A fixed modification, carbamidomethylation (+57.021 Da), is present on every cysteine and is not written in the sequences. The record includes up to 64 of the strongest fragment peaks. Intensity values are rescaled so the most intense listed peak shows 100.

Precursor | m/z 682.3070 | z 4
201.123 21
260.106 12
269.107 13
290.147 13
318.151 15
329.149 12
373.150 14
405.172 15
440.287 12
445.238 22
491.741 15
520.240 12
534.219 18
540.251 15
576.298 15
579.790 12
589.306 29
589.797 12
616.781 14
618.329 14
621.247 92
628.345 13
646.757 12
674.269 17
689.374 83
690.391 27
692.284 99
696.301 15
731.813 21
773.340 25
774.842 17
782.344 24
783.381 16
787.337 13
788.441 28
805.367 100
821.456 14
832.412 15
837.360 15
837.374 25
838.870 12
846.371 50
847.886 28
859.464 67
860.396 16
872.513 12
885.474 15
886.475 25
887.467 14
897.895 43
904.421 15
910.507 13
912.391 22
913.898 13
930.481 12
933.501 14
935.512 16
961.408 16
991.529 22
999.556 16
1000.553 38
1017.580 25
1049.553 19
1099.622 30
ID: MHCSGLAWHPDVATQMVLASEDDR
Posterior probability: 99%
Could also be: -
Modified residues: only the fixed ones | Formula: C114H176N34O38S3 | Monoisotopic mass: 2725.2047 Da | Precursor mass error: -2.1 ppm | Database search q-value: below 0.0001 | Taxon: Homo sapiens
Fragment assignments:
805.37: y7
692.28: y6
621.25: y5
846.37: b15 2+
837.37: b15-H2O 2+
773.34: b14-H2O 2+
782.34: b14 2+
731.81: b13 2+
534.22: y4
674.27: y6-H2O
696.30: b12 2+
904.42: y8
405.17: y3
290.15: y2
269.11: b2
646.76: b11 2+

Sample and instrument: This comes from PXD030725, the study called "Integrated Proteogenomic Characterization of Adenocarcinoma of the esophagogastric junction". The sample comes from Homo sapiens. The proteins underwent trypsin digestion. These spectra were measured on autoflex.